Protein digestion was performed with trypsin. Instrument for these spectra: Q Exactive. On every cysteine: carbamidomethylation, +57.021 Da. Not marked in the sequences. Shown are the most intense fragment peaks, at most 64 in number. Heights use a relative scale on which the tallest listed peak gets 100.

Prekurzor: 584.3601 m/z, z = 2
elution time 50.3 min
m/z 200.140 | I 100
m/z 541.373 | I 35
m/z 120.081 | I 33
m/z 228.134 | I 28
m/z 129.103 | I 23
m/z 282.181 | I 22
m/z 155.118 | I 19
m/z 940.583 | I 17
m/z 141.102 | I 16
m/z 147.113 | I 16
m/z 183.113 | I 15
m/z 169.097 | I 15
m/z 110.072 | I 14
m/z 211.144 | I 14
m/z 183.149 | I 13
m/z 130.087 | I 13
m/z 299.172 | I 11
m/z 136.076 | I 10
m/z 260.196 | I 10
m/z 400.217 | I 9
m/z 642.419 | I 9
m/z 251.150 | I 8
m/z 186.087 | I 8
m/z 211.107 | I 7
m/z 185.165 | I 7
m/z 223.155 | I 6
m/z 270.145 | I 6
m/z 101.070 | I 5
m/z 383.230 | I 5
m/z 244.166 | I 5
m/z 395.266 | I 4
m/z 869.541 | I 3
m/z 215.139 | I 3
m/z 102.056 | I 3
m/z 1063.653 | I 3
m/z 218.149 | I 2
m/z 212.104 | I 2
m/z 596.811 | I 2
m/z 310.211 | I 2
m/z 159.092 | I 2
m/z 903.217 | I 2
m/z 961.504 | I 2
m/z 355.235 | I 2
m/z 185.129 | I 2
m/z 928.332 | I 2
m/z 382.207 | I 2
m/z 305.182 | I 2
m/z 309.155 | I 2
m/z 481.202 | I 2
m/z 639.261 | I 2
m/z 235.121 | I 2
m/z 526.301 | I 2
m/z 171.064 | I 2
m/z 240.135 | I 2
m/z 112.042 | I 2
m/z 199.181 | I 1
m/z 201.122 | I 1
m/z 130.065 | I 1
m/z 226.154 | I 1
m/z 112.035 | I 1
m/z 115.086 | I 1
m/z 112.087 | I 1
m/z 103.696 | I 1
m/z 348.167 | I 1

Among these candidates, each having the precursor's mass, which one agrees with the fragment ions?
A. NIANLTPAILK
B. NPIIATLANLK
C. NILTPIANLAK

It is A, NIANLTPAILK.

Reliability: near certain
What each peak is:
mz,ion
129.103,y1-H2O
130.087,y1-NH3
141.102,internal-PA-CO
147.113,y1
169.097,internal-PA
185.129,internal-IA
186.087,internal-AN
200.140,a2
211.107,b2-NH3
215.139,internal-LT
228.134,b2
260.196,y2
270.145,internal-TPA
282.181,internal-PAI
299.172,b3
383.230,internal-LTPA
395.266,internal-PAIL
400.217,internal-ANLT
526.301,b5
541.373,y5
642.419,y6
869.541,y8
940.583,y9